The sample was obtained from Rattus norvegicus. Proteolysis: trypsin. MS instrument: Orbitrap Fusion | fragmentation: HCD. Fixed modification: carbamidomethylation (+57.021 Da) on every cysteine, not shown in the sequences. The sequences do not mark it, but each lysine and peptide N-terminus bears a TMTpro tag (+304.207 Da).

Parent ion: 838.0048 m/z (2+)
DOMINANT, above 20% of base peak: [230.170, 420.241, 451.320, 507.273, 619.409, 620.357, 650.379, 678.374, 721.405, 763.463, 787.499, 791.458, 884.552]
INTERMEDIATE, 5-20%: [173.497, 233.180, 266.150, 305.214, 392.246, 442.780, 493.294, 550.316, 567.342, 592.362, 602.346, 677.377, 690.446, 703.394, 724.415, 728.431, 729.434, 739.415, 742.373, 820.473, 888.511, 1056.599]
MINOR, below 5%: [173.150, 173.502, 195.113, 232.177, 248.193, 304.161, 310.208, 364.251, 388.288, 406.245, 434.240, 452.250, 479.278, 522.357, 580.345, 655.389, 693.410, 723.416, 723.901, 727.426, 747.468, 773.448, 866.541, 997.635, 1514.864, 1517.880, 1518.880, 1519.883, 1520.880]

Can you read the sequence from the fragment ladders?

Precursor m/z 838.0048 at 2+ works out to 1673.995 Da neutral mass.

From the C-terminus, the y series, with water plus one proton (19.018) as its origin:
y1 451.320: +432.302 = K(+304.21)
y2 522.357: +71.037 = A
y3 619.409: +97.052 = P
y4 690.446: +71.037 = A
y5 787.499: +97.053 = P
y6 884.552: +97.053 = P
y7 997.635: +113.083 = L/I
From the final y ion to the full peptide (MH+): 677.37 = an open gap

b ions in order from the N-terminus, measured from a proton (1.007):
b1 392.246: +391.239 = S with the terminal +304.21
b2 493.294: +101.048 = T
b3 550.316: +57.022 = G
b4 678.374: +128.058 = Q
b5 791.458: +113.084 = L/I
b6 888.511: +97.053 = P
b8 1056.599: +168.088 = a gap, perhaps A + P
Remaining mass between the last b ion and MH+ - H2O: 600.39 = an open gap

STGQLPPAPAK matches; calculated mass 1673.996 Da. Caveat: nothing in these steps tells L from I.

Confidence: very strong, 99%
Fragment assignments: {"y6": 884.552, "b4": 678.374, "y3": 619.409, "b5": 791.458, "y1": 451.320, "y5": 787.499, "a5": 763.463, "a4": 650.379, "y4": 690.446, "intact tag": 305.214, "b1": 392.246, "y6^2": 442.780, "b3": 550.316, "b2": 493.294, "b8": 1056.599, "b6": 888.511, "int PPA": 266.150, "int PPAPA": 434.240, "y7": 997.635, "y2": 522.357, "a1": 364.251, "int PP": 195.113, "b5-H2O": 773.448}